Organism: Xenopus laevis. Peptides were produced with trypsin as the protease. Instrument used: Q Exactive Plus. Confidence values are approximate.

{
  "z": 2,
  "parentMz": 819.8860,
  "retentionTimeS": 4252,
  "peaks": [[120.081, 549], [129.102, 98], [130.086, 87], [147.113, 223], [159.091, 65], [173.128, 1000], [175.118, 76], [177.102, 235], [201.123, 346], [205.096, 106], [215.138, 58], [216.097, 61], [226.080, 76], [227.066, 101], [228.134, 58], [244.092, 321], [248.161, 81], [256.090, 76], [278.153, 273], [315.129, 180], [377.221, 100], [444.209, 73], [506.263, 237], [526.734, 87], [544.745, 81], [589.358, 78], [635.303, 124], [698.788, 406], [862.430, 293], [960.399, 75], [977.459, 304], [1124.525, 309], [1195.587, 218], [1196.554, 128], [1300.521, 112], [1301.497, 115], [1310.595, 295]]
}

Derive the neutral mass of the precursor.
First m/z − 1.00728, then × 2: 1637.757 Da.

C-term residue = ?
Lysine (K).

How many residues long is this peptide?
It has 14 residues.

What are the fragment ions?
147.113 [y1], 278.153 [y2], 377.221 [y3], 506.263 [y4], 635.303 [y5], 862.430 [y7], 977.459 [y8], 1124.525 [y9], 1310.595 [y11], 201.123 [b2], 444.209 [b4], 129.102 [y1-H2O], 130.086 [y1-NH3], 173.128 [a2], 216.097 [QD-CO internal], 228.134 [NL internal], 244.092 [QD internal], 315.129 [QDA internal], 120.081 [imm F]

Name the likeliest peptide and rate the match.
SLQDAFDNLEEVMK
Estimated probability: 0.99

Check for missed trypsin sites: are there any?
Missed sites: 0.